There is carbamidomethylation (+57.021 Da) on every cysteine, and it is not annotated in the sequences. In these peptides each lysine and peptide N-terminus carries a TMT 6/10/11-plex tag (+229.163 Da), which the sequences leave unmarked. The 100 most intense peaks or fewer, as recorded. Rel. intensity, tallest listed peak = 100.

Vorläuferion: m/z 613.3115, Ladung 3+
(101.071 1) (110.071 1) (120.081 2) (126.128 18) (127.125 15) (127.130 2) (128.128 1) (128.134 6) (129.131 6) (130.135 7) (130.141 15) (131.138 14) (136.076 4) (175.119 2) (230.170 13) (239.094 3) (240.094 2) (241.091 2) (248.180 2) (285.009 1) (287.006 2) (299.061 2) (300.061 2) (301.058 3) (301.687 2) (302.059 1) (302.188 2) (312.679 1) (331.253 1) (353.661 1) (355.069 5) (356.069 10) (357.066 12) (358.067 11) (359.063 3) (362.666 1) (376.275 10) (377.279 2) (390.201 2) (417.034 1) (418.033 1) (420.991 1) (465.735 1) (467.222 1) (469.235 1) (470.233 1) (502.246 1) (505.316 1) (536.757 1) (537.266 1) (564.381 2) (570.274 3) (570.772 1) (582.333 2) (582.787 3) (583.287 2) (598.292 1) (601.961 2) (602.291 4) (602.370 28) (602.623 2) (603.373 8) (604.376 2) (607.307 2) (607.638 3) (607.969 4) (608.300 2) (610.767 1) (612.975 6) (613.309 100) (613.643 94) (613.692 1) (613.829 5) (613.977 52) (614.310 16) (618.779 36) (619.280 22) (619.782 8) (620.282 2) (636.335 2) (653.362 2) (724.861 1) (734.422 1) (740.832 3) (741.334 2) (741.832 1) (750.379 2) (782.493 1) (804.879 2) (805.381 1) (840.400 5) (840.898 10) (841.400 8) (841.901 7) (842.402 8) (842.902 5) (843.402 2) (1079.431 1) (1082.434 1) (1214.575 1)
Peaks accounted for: 120.081 Imm-F, 126.128 reporter ion, 127.125 reporter ion, 127.130 reporter ion, 128.128 reporter ion, 128.134 reporter ion, 129.131 reporter ion, 130.135 reporter ion, 130.141 reporter ion, 131.138 reporter ion, 136.076 Imm-Y, 230.170 whole tag, 301.687 y3++, 376.275 y1, 377.279 y1 iso1, 390.201 b1, 505.316 y2, 537.266 b2, 602.370 y3, 603.373 y3 iso1, 604.376 y3 iso2, 607.307 precursor-H2O+++, 607.638 precursor-NH3+++, 607.969 precursor-NH3+++ iso1, 608.300 precursor-NH3+++ iso2, 613.309 precursor+++, 613.643 precursor+++ iso1, 613.977 precursor+++ iso2, 614.310 precursor+++ iso3, 636.335 b3, 724.861 y10++, 750.379 b4
Candidates, best first:
1) CFVNSVYDPEK with a sodium ion in place of a proton (+21.982 Da); the site is not settled: high
From protein: Adenylyl-sulfate reductase subunit alpha (DQK91_00230, A0A6P1ZPA3); Position in protein: 638-648; Taxon: Oceanidesulfovibrio marinus; Measured neutral mass: 1836.913 Da

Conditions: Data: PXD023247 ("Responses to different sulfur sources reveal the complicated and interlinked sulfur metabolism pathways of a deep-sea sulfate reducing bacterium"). The sample analysed here came from Oceanidesulfovibrio marinus. Conditions of this sample: run type: fraction series; strain: CS1; material: cells. Proteolysis: trypsin. Tandem mass spectra were obtained on Q Exactive Plus by means of HCD fragmentation.